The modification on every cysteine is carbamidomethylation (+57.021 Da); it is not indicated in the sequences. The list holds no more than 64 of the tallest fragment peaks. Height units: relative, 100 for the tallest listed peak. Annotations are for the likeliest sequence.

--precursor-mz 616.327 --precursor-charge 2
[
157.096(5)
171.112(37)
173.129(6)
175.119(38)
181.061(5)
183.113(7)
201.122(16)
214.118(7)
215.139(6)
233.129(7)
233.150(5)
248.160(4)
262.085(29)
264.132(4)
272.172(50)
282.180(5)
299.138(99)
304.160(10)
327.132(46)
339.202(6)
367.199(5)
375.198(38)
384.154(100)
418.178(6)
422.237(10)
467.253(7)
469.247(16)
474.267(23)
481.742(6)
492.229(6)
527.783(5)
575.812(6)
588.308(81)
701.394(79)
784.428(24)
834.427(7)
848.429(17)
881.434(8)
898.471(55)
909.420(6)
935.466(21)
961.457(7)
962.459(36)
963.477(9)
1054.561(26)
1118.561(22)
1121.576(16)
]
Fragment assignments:
- y1 +R, 175.119
- y2 +E, 304.160
- y3 +A, 375.198
- y4 +V, 474.267
- y5 +N, 588.308
- y6 +I, 701.394
- y7 +M[+15.9949], 848.429
- y8²⁺ +N, 481.742
- y10 +GV, 1118.561
- b2 +IG, 171.112
- y7-CH4SO, 784.428
- y8-CH4SO, 898.471
- y10-CH4SO, 1054.561
- b4-NH3, 367.199
- int(GVNM[+15.9949]), 418.178
Call: IGVNM[+15.9949]INVAER
Confidence: very high, 99%
PTMs: oxidation on M5
Chemical formula: C51H90N16O17S
Calculated monoisotopic mass: 1230.6391 Da
Share of listed intensity explained: 45%
Bond coverage: 10 of 10
Order taken from the database: none

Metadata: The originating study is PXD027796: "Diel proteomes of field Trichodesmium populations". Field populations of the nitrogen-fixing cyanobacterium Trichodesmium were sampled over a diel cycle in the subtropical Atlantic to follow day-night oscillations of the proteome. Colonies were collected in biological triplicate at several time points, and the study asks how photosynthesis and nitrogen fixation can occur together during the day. Experimental condition: organism: Trichodesmium; material: colonies of mixed morphology; setting: open ocean surface, subtropical Atlantic; extract: SDS protein extract, tryptic digest. The proteins were cleaved with trypsin. Analysis was carried out on Q Exactive HF.